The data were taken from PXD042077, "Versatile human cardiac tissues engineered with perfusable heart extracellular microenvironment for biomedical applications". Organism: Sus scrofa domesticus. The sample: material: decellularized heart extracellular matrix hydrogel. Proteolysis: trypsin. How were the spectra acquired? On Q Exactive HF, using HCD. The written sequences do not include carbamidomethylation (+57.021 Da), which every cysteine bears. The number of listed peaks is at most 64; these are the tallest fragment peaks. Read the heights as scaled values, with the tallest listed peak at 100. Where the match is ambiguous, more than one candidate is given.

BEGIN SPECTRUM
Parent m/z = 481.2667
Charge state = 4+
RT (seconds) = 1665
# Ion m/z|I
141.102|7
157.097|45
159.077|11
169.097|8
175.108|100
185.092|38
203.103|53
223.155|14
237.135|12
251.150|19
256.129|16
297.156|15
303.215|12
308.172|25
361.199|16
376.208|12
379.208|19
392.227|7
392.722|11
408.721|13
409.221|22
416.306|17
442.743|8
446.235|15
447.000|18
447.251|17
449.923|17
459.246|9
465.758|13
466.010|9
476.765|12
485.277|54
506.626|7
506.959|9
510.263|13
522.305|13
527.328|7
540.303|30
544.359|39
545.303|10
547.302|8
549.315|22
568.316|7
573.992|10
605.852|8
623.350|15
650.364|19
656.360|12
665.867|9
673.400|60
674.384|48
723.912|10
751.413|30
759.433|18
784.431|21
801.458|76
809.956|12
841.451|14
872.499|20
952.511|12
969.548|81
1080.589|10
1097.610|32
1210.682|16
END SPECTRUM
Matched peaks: y2 +RK = 303.215; y3 +I = 416.306; y4 +Q = 544.359; y5 +E = 673.400; y6 +Q = 801.458; y7 +A = 872.499; y8 +P = 969.548; y8(2+) = 485.277; y9 +Q = 1097.610; y9(2+) = 549.315; y10 +I = 1210.682; y10(2+) = 605.852; y11(2+) +H = 674.384; y11(3+) = 449.923; y12(2+) +V = 723.912; y13(2+) +A = 759.433; y13(3+) = 506.626; y14(2+) +T = 809.956; y14(3+) = 540.303; y15(3+) +T = 573.992; b2 +TT = 203.103; y4-17 = 527.328; y6-17 = 784.431; y6-18(2+) = 392.227; y6-17(2+) = 392.722; y8-17 = 952.511; y9-17 = 1080.589; y11-17(2+) = 665.867; b2-18 = 185.092; a2 = 175.108; precursor-18(4+) = 476.765; int(PA-28) = 141.102; int(PA) = 169.097; int(HI-28) = 223.155; int(VH) = 237.135; int(HI) = 251.150; int(QPA) = 297.156; int(AVH) = 308.172; int(HIQ) = 379.208; int(TAVH) = 409.221; y13(3+) iso1 = 506.959
Call: TTTTAVHIQPAQEQIRK, probability 0.99
PTMs: none; Theoretical neutral mass: 1921.0381 Da; Mass error: -0.2 ppm; Explained intensity: 75%; Cleavages seen: 14 of 16; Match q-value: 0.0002